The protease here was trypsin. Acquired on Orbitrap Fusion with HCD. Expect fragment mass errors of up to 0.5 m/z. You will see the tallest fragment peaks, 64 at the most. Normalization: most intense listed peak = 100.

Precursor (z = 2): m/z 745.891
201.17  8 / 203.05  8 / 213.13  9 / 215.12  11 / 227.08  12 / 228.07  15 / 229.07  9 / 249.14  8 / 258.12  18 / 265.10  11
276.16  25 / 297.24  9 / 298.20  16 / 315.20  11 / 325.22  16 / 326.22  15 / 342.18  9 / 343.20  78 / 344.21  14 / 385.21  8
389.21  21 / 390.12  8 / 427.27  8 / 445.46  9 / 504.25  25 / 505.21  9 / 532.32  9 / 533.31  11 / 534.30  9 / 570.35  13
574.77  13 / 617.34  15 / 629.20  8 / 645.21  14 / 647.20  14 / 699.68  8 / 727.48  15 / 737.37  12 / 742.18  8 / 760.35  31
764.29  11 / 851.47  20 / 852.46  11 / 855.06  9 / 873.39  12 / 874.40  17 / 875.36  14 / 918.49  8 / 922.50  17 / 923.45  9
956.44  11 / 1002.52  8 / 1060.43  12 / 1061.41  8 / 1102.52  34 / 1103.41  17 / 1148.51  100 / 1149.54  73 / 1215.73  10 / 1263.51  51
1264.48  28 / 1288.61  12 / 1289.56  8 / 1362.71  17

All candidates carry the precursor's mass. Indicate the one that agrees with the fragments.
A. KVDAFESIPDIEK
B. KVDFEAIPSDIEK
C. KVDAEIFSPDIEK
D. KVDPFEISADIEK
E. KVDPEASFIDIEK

Choice E (KVDPEASFIDIEK). Matched ions (b and y): 12 for A, 12 for B, 13 for C, 11 for D and 17 for E.

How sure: secure, 99%
Assignments: 228.07 b2, 258.12 y2-18, 276.16 y2, 315.20 a3, 325.22 b3-18, 343.20 b3, 389.21 y3, 390.12 y3 iso1, 504.25 y4, 505.21 y4 iso1, 574.77 y10^2, 617.34 y5, 727.48 b7, 764.29 y6, 851.47 y7, 852.46 y7 iso1, 874.40 b8, 922.50 y8, 923.45 y8 iso1, 1102.52 b10, 1103.41 b10 iso1, 1148.51 y10, 1149.54 y10 iso1, 1215.73 b11, 1263.51 y11, 1264.48 y11 iso1, 1362.71 y12